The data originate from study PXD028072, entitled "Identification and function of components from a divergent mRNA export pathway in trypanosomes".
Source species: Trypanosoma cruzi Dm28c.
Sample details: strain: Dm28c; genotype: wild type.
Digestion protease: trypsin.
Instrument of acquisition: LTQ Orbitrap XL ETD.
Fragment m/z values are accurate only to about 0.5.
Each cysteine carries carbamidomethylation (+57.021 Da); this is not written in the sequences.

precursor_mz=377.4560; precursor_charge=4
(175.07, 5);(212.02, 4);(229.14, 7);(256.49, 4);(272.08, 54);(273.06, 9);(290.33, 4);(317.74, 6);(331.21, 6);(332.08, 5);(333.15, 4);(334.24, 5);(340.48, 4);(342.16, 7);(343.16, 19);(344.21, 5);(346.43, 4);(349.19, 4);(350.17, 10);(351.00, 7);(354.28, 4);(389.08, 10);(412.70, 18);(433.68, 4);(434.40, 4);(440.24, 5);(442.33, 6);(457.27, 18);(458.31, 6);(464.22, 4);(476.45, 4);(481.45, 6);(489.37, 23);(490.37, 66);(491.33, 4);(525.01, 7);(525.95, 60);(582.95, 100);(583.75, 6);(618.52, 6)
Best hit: KLEAASHELANAPR
Match confidence: 0.99
Alternative assignments: nothing close
Modifications: none | Elemental formula: C64H107N21O21 | Theoretical neutral mass: 1505.7950 Da | Error: -0.1 ppm | Share of listed intensity explained: 69% | Bonds covered: 7 of 13 | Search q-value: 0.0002 | Measured neutral mass: 1505.795 Da
Peaks accounted for:
y1 175.07
y2 272.08
y3 343.16
b11+++ 389.08
b12+++ 412.70
b8++ 433.68
b4 442.33
y4 457.27
y4 iso1 458.31
b9++ 490.37
b10++ 525.95
b11++ 582.95